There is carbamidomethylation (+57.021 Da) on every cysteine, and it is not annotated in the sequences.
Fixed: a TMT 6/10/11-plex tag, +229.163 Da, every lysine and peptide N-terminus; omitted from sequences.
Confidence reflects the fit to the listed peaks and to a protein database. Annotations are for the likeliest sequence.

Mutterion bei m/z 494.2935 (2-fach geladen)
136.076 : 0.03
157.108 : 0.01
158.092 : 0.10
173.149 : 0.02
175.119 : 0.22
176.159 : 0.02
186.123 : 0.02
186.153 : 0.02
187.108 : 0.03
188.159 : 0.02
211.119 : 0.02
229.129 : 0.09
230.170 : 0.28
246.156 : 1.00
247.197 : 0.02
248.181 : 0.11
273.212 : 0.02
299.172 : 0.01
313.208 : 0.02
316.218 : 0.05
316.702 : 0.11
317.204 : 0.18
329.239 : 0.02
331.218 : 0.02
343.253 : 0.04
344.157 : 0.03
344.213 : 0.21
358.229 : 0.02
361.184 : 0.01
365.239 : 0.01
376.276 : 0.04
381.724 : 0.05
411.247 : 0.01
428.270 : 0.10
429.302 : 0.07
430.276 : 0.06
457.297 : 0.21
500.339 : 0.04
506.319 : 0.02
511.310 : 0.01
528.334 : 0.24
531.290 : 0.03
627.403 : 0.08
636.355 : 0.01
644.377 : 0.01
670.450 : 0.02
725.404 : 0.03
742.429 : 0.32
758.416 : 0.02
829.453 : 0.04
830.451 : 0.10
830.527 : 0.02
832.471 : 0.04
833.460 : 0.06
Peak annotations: 157.108 = y1-H2O | 158.092 = y1-NH3 | 175.119 = y1 | 229.129 = y2-NH3 | 230.170 = intact tag | 246.156 = y2 | 316.218 = a1 | 344.157 = y3-NH3 | 344.213 = b1 | 361.184 = y3 | 429.302 = a2 | 457.297 = b2 | 500.339 = a3 | 511.310 = b3-NH3 | 528.334 = b3 | 531.290 = y5 | 627.403 = b4 | 644.377 = y6 | 725.404 = b5-NH3 | 742.429 = b5
Proposed peptides:
1. NLAVDAR, 0.99
Mods: only the fixed ones | Molecular formula: C39[13C]4H75N12[15N]O13 | Precursor mass error: +1.3 ppm | Matched intensity: 70% | Source protein: Catenin delta-1 (CTNND1, O60716) | Position in protein: 736-742 | Taxon: Homo sapiens | Order not shown by the fragments: none

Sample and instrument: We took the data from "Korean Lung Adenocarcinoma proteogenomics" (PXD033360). Organism(s): Homo sapiens. The sample: material: lung tissue; clinical group: never-smoker lung adenocarcinoma without EGFR or ALK alteration; extract: tryptic peptides, high-pH reversed-phase fraction, global proteome; fraction: 12. Protein digestion was performed with trypsin. Tandem mass spectra were obtained on Q Exactive by means of HCD fragmentation.